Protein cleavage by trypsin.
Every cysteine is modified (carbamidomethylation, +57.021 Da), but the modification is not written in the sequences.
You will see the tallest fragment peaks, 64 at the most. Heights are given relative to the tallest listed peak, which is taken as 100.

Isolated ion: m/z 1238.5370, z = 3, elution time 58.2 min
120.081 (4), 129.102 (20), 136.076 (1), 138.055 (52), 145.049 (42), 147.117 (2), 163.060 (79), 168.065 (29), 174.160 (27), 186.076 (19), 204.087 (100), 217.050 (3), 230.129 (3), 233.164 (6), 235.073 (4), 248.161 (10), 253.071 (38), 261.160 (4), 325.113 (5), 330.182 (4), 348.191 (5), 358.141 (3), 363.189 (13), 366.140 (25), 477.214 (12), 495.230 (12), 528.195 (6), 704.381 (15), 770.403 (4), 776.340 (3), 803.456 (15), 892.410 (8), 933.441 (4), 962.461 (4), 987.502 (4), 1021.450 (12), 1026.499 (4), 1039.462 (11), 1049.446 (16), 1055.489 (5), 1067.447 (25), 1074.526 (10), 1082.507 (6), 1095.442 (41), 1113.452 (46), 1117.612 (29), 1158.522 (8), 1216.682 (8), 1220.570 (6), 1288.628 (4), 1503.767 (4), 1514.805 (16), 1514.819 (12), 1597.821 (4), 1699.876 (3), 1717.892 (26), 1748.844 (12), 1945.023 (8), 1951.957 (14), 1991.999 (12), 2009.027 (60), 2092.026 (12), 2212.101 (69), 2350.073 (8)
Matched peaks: 248.161 is y2 +TK, 363.189 is y3 +D, 704.381 is y6 +DLL, 803.456 is y7 +V, 1117.612 is y10 +SNI, 1216.682 is y11 +V, 1514.805 is y14 +PSN, 261.160 is b2 +FI, 348.191 is b3 +S, 495.230 is b4 +M(ox), 892.410 is b8, 129.102 is y1-H2O, 230.129 is y4-NH3(2+), 330.182 is b3-H2O, 477.214 is b4-H2O, 776.340 is b7-NH3, 1288.628 is b12-NH3, 233.164 is a2, 138.055 is HexNAc fragment oxonium, 168.065 is HexNAc-2H2O oxonium, 186.076 is HexNAc-H2O oxonium, 204.087 is HexNAc oxonium, 366.140 is HexHexNAc oxonium, 528.195 is Hex2HexNAc oxonium, 2009.027 is Y0, 2212.101 is Y1, 235.073 is internal SM(ox), 120.081 is imm. F
Leading candidate: FISM(ox)PSN(HexNAc2Hex8)VSNIVDLLDTK as its M+2 isotope
Est. probability: 90%
Elemental formula: C152H251N23O80S | Share of listed intensity explained: 52% | Cleavages seen: 9 of 17 | Neutral mass: 3712.589 Da (M+2 peak) | Order not fixed by the main ion series: F1-I2, P5-N7, S9-I11, D13-L15, T17-K18